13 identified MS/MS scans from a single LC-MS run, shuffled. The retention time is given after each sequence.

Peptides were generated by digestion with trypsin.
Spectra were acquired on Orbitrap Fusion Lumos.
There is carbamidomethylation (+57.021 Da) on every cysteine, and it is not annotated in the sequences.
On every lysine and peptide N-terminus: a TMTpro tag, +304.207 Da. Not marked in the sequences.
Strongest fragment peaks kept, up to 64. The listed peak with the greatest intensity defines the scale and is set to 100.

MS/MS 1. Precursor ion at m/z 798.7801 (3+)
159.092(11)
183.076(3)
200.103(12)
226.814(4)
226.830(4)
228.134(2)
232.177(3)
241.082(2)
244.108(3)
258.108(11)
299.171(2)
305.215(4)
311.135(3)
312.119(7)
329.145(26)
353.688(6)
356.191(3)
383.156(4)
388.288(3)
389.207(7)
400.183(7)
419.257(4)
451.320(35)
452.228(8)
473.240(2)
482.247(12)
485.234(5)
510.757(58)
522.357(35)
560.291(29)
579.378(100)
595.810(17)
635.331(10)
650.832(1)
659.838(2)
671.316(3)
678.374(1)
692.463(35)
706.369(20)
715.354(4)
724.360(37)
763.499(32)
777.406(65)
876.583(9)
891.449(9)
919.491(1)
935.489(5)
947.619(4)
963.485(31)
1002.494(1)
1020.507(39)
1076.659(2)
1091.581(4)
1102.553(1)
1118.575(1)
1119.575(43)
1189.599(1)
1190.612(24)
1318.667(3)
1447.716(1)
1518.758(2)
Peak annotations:
* 451.32 = y1
* 522.36 = y2
* 579.38 = y3
* 692.46 = y4
* 763.50 = y5
* 876.58 = y6
* 947.62 = y7
* 1076.66 = y8
* 419.26 = b1
* 635.33 = b3
* 706.37 = b4
* 777.41 = b5
* 963.49 = b6
* 1020.51 = b7
* 1119.58 = b8
* 1190.61 = b9
* 1318.67 = b10
* 1447.72 = b11
* 1518.76 = b12
* 1002.49 = b7-H2O
* 1102.55 = b8-NH3
* 678.37 = a4
* 935.49 = a6
* 1091.58 = a8
* 200.10 = int AQ
* 228.13 = int GVA
* 244.11 = int WG
* 258.11 = int QE
* 299.17 = int VAQ
* 311.14 = int AQE-H2O
* 329.15 = int AQE
* 356.19 = int GVAQ
* 400.18 = int AQEA
* 159.09 = imm W
* 305.22 = whole tag
First choice: NSEAAWGVAQEAIAIGAK (near certain)
Eluted at 84.2 min

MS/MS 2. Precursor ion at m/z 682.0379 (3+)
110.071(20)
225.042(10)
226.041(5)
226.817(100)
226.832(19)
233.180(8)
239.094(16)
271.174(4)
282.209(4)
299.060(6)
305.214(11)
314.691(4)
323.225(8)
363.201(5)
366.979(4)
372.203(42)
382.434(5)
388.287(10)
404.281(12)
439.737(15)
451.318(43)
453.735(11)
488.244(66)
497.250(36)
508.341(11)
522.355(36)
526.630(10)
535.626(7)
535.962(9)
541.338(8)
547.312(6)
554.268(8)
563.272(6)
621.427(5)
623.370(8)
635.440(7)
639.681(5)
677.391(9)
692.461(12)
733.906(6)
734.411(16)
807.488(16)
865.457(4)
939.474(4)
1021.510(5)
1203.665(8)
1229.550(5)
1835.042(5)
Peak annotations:
* 451.32 = y1
* 522.36 = y2
* 635.44 = y3
* 692.46 = y4
* 807.49 = y5
* 404.28 = b1
* 541.34 = b2
* 271.17 = b2 2+
* 314.69 = b3 2+
* 372.20 = b4 2+
* 453.74 = b5 2+
* 497.25 = b6 2+
* 363.20 = b4-H2O 2+
* 488.24 = b6-H2O 2+
* 110.07 = imm H
* 305.21 = whole tag
First choice: VHSDYSMIDGLAK (near certain)
Eluted at 66.8 min

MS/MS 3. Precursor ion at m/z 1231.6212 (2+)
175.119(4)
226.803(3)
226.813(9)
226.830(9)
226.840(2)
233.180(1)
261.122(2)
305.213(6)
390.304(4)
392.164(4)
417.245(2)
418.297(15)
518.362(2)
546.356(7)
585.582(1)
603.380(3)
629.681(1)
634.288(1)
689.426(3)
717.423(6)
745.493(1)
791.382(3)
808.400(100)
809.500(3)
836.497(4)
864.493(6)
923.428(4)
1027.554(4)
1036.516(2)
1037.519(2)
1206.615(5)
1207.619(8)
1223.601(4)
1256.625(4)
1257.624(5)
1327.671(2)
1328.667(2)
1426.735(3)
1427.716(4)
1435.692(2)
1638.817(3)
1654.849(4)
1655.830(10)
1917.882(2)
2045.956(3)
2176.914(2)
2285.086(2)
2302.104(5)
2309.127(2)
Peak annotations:
* 175.12 = y1
* 417.25 = y3
* 808.40 = y6
* 923.43 = y7
* 1036.52 = y8
* 1206.62 = y10
* 1435.69 = y12
* 418.30 = b1
* 546.36 = b2
* 603.38 = b3
* 717.42 = b4
* 864.49 = b5
* 1027.55 = b6
* 1256.63 = b8
* 1327.67 = b9
* 1426.74 = b10
* 1654.85 = b12
* 791.38 = y6-NH3
* 390.30 = a1
* 518.36 = a2
* 689.43 = a4
* 836.50 = a5
* 261.12 = int PY
* 392.16 = int PYM
* 634.29 = int PYMLE
* 305.21 = whole tag
* 1037.52 = y8 isotope
* 1257.62 = b8 isotope
* 1328.67 = b9 isotope
First choice: LQGNFYNDAVIDPYMLER (near certain)
Eluted at 85.4 min

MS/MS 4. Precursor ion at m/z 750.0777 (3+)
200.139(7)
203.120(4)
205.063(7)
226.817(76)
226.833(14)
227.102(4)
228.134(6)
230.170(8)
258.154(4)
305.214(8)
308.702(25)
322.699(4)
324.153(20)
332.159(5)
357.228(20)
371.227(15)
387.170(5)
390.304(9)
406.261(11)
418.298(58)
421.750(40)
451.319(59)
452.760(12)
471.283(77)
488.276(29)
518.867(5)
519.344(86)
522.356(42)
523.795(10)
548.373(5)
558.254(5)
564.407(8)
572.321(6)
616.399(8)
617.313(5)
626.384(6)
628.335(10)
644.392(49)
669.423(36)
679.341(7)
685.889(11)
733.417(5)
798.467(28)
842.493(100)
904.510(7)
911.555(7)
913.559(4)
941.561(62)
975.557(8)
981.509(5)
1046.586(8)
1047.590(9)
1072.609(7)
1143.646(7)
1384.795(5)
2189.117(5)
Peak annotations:
* 451.32 = y1
* 522.36 = y2
* 669.42 = y3
* 798.47 = y4
* 911.56 = y5
* 418.30 = b1
* 644.39 = b3
* 904.51 = b5
* 1046.59 = b7
* 628.34 = y9-H2O 2+
* 626.38 = b3-H2O
* 390.30 = a1
* 616.40 = a3
* 324.15 = int PEP
* 332.16 = int PYA
* 558.25 = int PEPYA
* 305.21 = whole tag
* 1047.59 = b7 isotope
First choice: IPEPYAAM[Oxidation]GSLEFAK (near certain)
Eluted at 78.5 min

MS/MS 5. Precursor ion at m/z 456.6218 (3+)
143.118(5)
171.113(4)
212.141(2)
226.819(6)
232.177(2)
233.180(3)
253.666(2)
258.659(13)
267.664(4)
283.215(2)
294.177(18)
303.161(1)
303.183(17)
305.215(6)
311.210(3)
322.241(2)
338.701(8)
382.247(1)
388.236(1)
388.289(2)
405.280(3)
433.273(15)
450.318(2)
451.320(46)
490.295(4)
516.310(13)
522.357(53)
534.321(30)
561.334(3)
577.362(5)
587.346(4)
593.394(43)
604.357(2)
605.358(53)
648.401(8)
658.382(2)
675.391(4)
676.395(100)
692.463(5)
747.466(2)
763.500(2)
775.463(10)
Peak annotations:
* 451.32 = y1
* 522.36 = y2
* 593.39 = y3
* 692.46 = y4
* 763.50 = y5
* 433.27 = b1
* 534.32 = b2
* 605.36 = b3
* 676.40 = b4
* 775.46 = b5
* 516.31 = b2-H2O
* 587.35 = b3-H2O
* 658.38 = b4-H2O
* 405.28 = a1
* 577.36 = a3
* 648.40 = a4
* 747.47 = a5
* 143.12 = int AV-CO
* 171.11 = int AV
* 305.22 = whole tag
First choice: QTAAVAAK (near certain)
Eluted at 40.7 min

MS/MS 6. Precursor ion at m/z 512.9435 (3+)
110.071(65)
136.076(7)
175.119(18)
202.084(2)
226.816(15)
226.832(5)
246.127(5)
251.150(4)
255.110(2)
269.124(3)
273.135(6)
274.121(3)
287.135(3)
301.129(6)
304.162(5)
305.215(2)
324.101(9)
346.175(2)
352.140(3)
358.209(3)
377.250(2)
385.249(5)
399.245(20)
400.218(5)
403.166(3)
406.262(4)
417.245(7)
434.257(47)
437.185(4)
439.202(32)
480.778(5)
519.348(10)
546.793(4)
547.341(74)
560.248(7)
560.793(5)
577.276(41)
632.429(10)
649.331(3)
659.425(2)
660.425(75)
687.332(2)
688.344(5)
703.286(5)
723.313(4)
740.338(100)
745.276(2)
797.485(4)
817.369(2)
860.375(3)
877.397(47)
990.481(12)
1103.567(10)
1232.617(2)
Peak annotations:
* 175.12 = y1
* 304.16 = y2
* 417.25 = y3
* 577.28 = y4
* 740.34 = y5
* 877.40 = y6
* 439.20 = y6 2+
* 990.48 = y7
* 1103.57 = y8
* 434.26 = b1
* 547.34 = b2
* 660.43 = b3
* 797.49 = b4
* 399.25 = b4 2+
* 480.78 = b5 2+
* 560.79 = b6 2+
* 287.14 = y2-NH3
* 400.22 = y3-NH3
* 560.25 = y4-NH3
* 723.31 = y5-NH3
* 860.38 = y6-NH3
* 406.26 = a1
* 519.35 = a2
* 632.43 = a3
* 246.13 = int CL-CO
* 251.15 = int LH
* 273.14 = int HY-CO
* 274.12 = int CL
* 301.13 = int HY
* 324.10 = int YC
* 403.17 = int CLE
* 437.19 = int YCL
* 110.07 = imm H
* 136.08 = imm Y
* 305.22 = whole tag
First choice: ELLHYCLER (near certain)
Eluted at 60.5 min

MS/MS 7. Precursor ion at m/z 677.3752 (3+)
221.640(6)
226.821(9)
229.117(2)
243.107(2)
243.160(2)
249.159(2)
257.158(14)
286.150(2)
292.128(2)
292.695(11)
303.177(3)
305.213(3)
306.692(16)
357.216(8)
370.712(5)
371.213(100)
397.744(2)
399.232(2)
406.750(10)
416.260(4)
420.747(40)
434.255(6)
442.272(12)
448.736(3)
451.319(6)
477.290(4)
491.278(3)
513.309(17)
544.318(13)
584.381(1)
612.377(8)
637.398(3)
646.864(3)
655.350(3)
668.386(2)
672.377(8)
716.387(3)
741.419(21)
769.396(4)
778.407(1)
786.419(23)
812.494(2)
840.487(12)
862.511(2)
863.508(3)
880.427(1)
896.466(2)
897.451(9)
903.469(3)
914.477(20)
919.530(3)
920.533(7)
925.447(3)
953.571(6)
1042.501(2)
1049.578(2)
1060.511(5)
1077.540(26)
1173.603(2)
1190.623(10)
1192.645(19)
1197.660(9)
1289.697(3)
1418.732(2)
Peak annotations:
* 303.18 = y2
* 416.26 = y3
* 544.32 = y5
* 672.38 = y6
* 786.42 = y7
* 914.48 = y8
* 1077.54 = y9
* 1190.62 = y10
* 1289.70 = y11
* 1418.73 = y12
* 442.27 = b1
* 221.64 = b1 2+
* 513.31 = b2
* 257.16 = b2 2+
* 612.38 = b3
* 306.69 = b3 2+
* 741.42 = b4
* 371.21 = b4 2+
* 840.49 = b5
* 420.75 = b5 2+
* 953.57 = b6
* 477.29 = b6 2+
* 286.15 = y2-NH3
* 399.23 = y3-NH3
* 655.35 = y6-NH3
* 769.40 = y7-NH3
* 897.45 = y8-NH3
* 1060.51 = y9-NH3
* 1173.60 = y10-NH3
* 584.38 = a3
* 812.49 = a5
* 229.12 = int VE
* 243.11 = int QN
* 292.13 = int YQ
* 305.21 = whole tag
First choice: HAVEVLYQNQGALQR (near certain)
Eluted at 54.3 min

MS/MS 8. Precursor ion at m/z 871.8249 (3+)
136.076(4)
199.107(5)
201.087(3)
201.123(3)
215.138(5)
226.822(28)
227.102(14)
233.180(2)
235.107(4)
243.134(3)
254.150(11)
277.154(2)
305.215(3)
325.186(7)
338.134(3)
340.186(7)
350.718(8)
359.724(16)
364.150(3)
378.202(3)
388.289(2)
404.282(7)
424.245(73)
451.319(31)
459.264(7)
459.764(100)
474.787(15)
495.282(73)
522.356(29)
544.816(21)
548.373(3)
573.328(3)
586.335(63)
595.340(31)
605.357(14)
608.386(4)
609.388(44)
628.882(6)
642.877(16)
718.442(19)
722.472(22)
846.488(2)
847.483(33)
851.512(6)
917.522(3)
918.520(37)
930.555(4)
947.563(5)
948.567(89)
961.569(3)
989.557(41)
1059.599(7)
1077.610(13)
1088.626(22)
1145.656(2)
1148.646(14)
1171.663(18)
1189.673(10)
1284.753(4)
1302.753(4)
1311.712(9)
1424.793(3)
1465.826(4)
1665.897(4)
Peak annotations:
* 451.32 = y1
* 522.36 = y2
* 609.39 = y3
* 722.47 = y4
* 851.51 = y5
* 948.57 = y6
* 474.79 = y6 2+
* 1077.61 = y7
* 1148.65 = y8
* 1311.71 = y9
* 1424.79 = y10
* 404.28 = b1
* 605.36 = b4
* 718.44 = b5
* 847.48 = b6
* 918.52 = b7
* 989.56 = b8
* 1088.63 = b9
* 1189.67 = b10
* 1302.75 = b11
* 1465.83 = b12
* 1665.90 = b14
* 930.56 = y6-H2O
* 1059.60 = y7-H2O
* 1171.66 = b10-H2O
* 1284.75 = b11-H2O
* 199.11 = int EP-CO
* 201.09 = int EA
* 201.12 = int SL
* 215.14 = int TL
* 227.10 = int EP
* 235.11 = int YA
* 243.13 = int LE
* 277.15 = int LY
* 340.19 = int PEL
* 364.15 = int YAE
* 378.20 = int TLY
* 136.08 = imm Y
* 305.22 = whole tag
First choice: VGGSLEAAVTLYAEPELSAK (near certain)
Eluted at 86.8 min

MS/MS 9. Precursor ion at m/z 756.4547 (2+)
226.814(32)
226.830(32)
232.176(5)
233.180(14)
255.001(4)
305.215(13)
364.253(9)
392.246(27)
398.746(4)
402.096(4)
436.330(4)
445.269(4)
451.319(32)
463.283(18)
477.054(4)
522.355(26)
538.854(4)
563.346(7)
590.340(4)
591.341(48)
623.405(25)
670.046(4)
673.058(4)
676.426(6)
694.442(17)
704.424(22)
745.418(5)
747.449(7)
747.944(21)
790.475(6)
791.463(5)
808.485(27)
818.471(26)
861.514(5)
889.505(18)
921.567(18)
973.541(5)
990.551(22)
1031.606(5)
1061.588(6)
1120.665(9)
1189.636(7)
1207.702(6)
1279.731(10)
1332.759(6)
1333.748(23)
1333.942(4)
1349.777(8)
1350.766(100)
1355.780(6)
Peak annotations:
* 451.32 = y1
* 522.36 = y2
* 623.41 = y3
* 694.44 = y4
* 808.49 = y5
* 921.57 = y6
* 1120.67 = y8
* 392.25 = b1
* 463.28 = b2
* 591.34 = b3
* 704.42 = b4
* 818.47 = b5
* 889.51 = b6
* 990.55 = b7
* 1061.59 = b8
* 676.43 = y4-H2O
* 790.48 = y5-H2O
* 791.46 = y5-NH3
* 1031.61 = y7-H2O
* 445.27 = b2-H2O
* 364.25 = a1
* 563.35 = a3
* 861.51 = a6
* 747.45 = p-H2O 2+
* 747.94 = p-NH3 2+
* 305.22 = whole tag
First choice: SAQLNATAK (near certain)
Eluted at 44.0 min

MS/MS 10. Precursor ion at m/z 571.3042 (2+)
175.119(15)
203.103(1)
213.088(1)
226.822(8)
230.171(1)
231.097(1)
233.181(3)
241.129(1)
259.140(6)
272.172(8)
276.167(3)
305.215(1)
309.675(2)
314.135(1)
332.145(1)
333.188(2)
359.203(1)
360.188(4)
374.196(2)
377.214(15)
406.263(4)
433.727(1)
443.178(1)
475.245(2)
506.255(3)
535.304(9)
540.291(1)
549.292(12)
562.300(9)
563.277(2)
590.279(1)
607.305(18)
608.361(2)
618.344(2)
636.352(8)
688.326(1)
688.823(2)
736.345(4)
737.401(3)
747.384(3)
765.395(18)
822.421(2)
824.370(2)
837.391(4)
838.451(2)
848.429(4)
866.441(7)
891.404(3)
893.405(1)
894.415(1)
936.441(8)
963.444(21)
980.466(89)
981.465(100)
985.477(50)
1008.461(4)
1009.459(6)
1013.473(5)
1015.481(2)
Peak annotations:
* 175.12 = y1
* 276.17 = y2
* 377.21 = y3
* 506.26 = y4
* 607.31 = y5
* 736.35 = y6
* 406.26 = b1
* 535.30 = b2
* 636.35 = b3
* 765.40 = b4
* 866.44 = b5
* 259.14 = y2-NH3
* 359.20 = y3-H2O
* 360.19 = y3-NH3
* 590.28 = y5-NH3
* 618.34 = b3-H2O
* 747.38 = b4-H2O
* 848.43 = b5-H2O
* 608.36 = a3
* 737.40 = a4
* 838.45 = a5
* 562.30 = p-H2O 2+
* 314.14 = int TET-H2O
* 332.15 = int TET
* 305.22 = whole tag
First choice: TETETTR (near certain)
Eluted at 21.9 min

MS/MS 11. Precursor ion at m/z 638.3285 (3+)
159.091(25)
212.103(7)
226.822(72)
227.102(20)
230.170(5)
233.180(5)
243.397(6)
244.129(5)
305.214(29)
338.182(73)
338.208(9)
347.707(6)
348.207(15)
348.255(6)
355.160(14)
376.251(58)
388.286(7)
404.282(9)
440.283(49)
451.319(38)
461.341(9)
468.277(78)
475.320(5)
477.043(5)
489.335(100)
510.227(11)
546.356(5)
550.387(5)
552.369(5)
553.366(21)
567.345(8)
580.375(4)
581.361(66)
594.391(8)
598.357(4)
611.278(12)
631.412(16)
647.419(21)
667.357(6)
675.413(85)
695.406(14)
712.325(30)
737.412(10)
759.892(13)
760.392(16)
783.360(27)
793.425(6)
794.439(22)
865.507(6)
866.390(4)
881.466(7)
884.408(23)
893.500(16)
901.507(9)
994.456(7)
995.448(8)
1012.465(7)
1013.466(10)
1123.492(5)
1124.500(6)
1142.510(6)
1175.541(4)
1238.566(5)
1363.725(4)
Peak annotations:
* 338.18 = y2
* 510.23 = y4
* 611.28 = y5
* 712.33 = y6
* 783.36 = y7
* 884.41 = y8
* 1012.47 = y9
* 1238.57 = y11
* 376.25 = b1
* 489.34 = b2
* 675.41 = b3
* 901.51 = b5
* 994.46 = y9-H2O
* 995.45 = y9-NH3
* 1123.49 = y10-H2O
* 348.26 = a1
* 461.34 = a2
* 647.42 = a3
* 227.10 = int PE
* 355.16 = int PEQ
* 159.09 = imm W
* 305.21 = whole tag
* 1124.50 = y10-H2O isotope
First choice: ALWPEQTATTGDYR (near certain)
Eluted at 66.1 min

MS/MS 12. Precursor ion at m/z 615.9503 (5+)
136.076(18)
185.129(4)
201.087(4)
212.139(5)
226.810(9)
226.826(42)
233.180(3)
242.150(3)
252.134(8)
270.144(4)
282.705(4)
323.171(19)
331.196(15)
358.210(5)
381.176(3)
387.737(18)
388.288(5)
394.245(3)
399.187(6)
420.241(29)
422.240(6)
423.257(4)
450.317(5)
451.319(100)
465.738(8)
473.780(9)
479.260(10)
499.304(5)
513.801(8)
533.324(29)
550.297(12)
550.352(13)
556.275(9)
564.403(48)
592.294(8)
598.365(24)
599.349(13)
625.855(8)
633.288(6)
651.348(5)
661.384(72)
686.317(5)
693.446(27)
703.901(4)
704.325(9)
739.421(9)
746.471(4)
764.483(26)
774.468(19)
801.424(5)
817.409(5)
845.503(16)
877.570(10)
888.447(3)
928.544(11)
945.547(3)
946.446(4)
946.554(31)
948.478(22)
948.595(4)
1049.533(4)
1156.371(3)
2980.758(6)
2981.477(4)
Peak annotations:
* 451.32 = y1
* 564.40 = y2
* 282.71 = y2 2+
* 693.45 = y3
* 764.48 = y4
* 877.57 = y5
* 420.24 = b1
* 533.32 = b2
* 661.38 = b3
* 774.47 = b4
* 845.50 = b5
* 946.55 = b6
* 746.47 = y4-H2O
* 928.54 = b6-H2O
* 185.13 = int LA
* 201.09 = int AE
* 242.15 = int IQ
* 252.13 = int ATP-H2O
* 270.14 = int ATP
* 323.17 = int PPQ
* 399.19 = int PATE
* 422.24 = int PPQV
* 479.26 = int PPQVG
* 550.30 = int PPQVGA
* 633.29 = int PATEYA
* 136.08 = imm Y
First choice: DIQLATPPQVGAPATEYAALAELK (near certain)
Eluted at 86.8 min

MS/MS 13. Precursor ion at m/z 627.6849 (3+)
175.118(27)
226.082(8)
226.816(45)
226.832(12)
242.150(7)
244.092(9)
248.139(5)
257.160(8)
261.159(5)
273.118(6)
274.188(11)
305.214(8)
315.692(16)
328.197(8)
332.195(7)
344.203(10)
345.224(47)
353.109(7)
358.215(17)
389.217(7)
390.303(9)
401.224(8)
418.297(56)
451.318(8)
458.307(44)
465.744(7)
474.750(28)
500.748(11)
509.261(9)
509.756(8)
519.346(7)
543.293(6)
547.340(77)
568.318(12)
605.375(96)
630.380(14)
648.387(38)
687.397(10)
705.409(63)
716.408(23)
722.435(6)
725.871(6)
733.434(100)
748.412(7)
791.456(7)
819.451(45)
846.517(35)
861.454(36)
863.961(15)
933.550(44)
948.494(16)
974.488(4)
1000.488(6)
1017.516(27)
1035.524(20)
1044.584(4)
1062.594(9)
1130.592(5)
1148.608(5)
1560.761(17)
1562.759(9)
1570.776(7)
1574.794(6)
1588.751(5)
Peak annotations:
* 175.12 = y1
* 274.19 = y2
* 345.22 = y3
* 458.31 = y4
* 605.38 = y5
* 733.43 = y6
* 846.52 = y7
* 933.55 = y8
* 1062.59 = y9
* 418.30 = b1
* 547.34 = b2
* 648.39 = b3
* 705.41 = b4
* 819.45 = b5
* 948.49 = b6
* 1035.52 = b7
* 1148.61 = b8
* 257.16 = y2-NH3
* 328.20 = y3-NH3
* 716.41 = y6-NH3
* 1044.58 = y9-H2O
* 630.38 = b3-H2O
* 687.40 = b4-H2O
* 1017.52 = b7-H2O
* 1130.59 = b8-H2O
* 390.30 = a1
* 519.35 = a2
* 791.46 = a5
* 226.08 = int NE-H2O
* 242.15 = int LQ
* 244.09 = int NE
* 261.16 = int FI
* 273.12 = int TGN
* 332.20 = int FIA
* 389.22 = int LQF
* 305.21 = whole tag
First choice: LETGNESLQFIAVR (near certain)
Eluted at 77.3 min